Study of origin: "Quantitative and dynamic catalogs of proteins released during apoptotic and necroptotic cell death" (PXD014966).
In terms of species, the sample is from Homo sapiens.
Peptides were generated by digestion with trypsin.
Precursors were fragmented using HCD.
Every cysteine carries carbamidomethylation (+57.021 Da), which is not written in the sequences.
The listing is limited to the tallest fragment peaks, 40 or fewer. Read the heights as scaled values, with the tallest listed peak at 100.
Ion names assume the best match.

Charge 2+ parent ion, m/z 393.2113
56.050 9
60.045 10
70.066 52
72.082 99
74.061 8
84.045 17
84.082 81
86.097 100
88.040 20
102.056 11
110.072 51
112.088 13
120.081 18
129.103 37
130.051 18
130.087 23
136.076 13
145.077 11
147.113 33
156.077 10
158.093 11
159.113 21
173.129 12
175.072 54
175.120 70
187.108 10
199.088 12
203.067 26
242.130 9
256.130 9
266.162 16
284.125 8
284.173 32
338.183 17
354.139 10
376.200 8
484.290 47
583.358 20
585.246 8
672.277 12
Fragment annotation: Imm-S (60.05), Imm-V (72.08), Imm-K-NH3 (84.08), Imm-L/I (86.10), a_1 (88.04), Imm-H (110.07), y_1-H2O (129.10), y_1-NH3 (130.09), y_1 (147.11), int SV-CO (159.11), a_2 (175.07), int SV (187.11), b_2 (203.07), y_2-H2O (266.16), b_3-H2O (284.13), y_2 (284.17), int SLH (338.18), y_4 (484.29), y_5 (583.36)
Assignment: DSVSLHK
How sure: probable
Modifications: none
Chemical formula: C33H56N10O12
Theoretical neutral mass: 784.4079 Da
Precursor error: +0.2 ppm
Cleavages seen: 4 of 6
Species: Homo sapiens
Order not fixed by the main ion series: D1-S2, S4-L5